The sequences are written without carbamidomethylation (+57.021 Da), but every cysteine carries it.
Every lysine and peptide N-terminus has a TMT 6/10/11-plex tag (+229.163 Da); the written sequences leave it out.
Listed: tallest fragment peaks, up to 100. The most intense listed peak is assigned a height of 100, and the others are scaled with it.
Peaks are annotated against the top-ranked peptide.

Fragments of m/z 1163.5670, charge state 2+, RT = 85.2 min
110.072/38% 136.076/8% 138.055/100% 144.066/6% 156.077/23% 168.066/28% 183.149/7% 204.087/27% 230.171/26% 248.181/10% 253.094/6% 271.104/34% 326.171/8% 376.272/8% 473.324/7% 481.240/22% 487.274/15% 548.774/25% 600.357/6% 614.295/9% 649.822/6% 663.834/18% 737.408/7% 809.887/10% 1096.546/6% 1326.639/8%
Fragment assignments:
| m/z | ion |
|---|---|
| 110.072 | imm. H |
| 136.076 | imm. Y |
| 156.077 | y1 |
| 230.171 | intact tag |
| 253.094 | y2-H2O |
| 271.104 | y2 |
| 326.171 | internal PLD |
| 481.240 | y4 |
| 487.274 | b3 |
| 600.357 | b4 |
| 614.295 | b9^2+ |
| 663.834 | b10^2+ |
| 737.408 | b5 |
| 809.887 | b12^2+ |
| 1096.546 | b8 |
| 1326.639 | b10 |
First choice: EGAIHTEEMVYELNPLDH [very high]
Monoisotopic mass: 2325.1150 Da
Matched intensity: 52%
Bonds covered: 10 of 17
Protein: C4a anaphylatoxin (A0ABI7YU38)
Taxon: Felis catus
Measured neutral mass: 2325.119 Da
Peptide ends: one end was not made by the enzyme
Residues whose order the peaks leave open: E1-A3, T6-E8, Y11-E12, L13-N14, P15-L16

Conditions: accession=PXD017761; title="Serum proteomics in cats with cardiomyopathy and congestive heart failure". Sample species: Felis catus. Cleaved with trypsin. Acquired on Q Exactive.